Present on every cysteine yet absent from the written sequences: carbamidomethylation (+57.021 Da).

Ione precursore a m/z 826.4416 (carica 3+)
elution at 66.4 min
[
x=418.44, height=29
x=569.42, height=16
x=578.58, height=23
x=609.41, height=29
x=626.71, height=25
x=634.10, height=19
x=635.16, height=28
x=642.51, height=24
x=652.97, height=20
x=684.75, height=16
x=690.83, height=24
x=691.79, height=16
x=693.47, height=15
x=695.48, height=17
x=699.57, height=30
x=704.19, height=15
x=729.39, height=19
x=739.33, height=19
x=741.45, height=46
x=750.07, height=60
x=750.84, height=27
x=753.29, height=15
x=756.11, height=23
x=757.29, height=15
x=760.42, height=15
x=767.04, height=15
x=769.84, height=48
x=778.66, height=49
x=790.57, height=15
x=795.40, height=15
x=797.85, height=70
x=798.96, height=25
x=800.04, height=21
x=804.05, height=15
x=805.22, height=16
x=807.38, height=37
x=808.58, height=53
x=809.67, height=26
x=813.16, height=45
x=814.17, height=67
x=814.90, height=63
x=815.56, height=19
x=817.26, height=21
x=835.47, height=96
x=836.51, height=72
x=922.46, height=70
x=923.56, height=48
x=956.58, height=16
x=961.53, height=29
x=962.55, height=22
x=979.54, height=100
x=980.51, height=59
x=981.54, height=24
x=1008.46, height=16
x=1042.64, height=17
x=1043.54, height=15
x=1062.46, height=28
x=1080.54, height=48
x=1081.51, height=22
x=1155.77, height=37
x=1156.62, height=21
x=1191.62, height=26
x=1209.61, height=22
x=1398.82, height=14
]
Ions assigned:
| m/z | ion |
|---|---|
| 609.41 | y5 |
| 835.47 | y7 |
| 418.44 | y7(2+) |
| 922.46 | y8 |
| 979.54 | y9 |
| 1080.54 | y10 |
| 1209.61 | y11 |
| 1042.64 | b9 |
| 1155.77 | b10 |
| 578.58 | b10(2+) |
| 635.16 | b11(2+) |
| 699.57 | b12(2+) |
| 750.07 | b13(2+) |
| 778.66 | b14(2+) |
| 961.53 | y9-H2O |
| 1191.62 | y11-H2O |
| 652.97 | y12-H2O(2+) |
| 813.16 | b15-H2O(2+) |
| 923.56 | y8 iso1 |
| 962.55 | y9-H2O iso1 |
| 980.51 | y9 iso1 |
| 1081.51 | y10 iso1 |
| 1156.62 | b10 iso1 |
Call: IDEELNKLSILETGSPEYAVTR
Est. probability: 0.90
Modifications: none
Molecular formula: C108H177N27O39
Calculated monoisotopic mass: 2476.2697 Da
Precursor error: +13.4 ppm

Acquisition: Experimental condition: organism: Azotobacter chroococcum; strain: NCIMB 8003; material: cells. Protease for the digest: trypsin. MS2 spectra: CID, acquired on Orbitrap Fusion. Fragment m/z values are accurate only to about 0.5.